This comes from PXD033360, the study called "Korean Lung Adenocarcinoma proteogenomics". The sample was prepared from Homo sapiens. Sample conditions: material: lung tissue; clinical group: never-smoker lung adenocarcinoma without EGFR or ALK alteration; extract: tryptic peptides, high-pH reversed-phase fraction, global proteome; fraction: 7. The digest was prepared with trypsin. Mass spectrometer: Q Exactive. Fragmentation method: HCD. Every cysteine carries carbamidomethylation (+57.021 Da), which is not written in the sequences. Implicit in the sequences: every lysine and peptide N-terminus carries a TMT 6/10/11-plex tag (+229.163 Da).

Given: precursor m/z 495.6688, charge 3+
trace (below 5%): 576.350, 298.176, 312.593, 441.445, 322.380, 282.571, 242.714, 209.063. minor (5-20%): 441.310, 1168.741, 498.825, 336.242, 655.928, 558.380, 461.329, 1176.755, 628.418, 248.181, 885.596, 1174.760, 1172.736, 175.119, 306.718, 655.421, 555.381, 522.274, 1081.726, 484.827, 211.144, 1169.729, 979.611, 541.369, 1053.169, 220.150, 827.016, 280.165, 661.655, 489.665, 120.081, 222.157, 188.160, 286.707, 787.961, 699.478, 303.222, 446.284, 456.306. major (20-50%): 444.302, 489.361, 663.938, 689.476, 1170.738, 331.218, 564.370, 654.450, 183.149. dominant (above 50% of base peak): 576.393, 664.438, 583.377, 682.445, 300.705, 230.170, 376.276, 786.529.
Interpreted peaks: y1 +K = 376.28, y2 +L = 489.36, y3 +S = 576.39, y4 +L = 689.48, y5 +P = 786.53, y6 +V = 885.60, b1 +T = 331.22, b2 +L = 444.30, b3(2+) +R = 300.71, b4 +V = 699.48, b7(2+) +PLS = 498.83, y3-H2O = 558.38, b3-NH3 = 583.38, b4-NH3 = 682.45, b7-NH3 = 979.61, a1 = 303.22, precursor-H2O(3+) = 489.67, PL-CO internal = 183.15, PL internal = 211.14, PLS-H2O internal = 280.17, PLS internal = 298.18, tag ion = 230.17
Sequences that fit:
- TLRVPLSLK (prob. 0.99)
Mods: only the fixed ones
Calculated mass: 1483.9856 Da
Precursor error: -0.7 ppm
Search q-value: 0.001
Protein's organism: Homo sapiens
Measured neutral mass: 1483.985 Da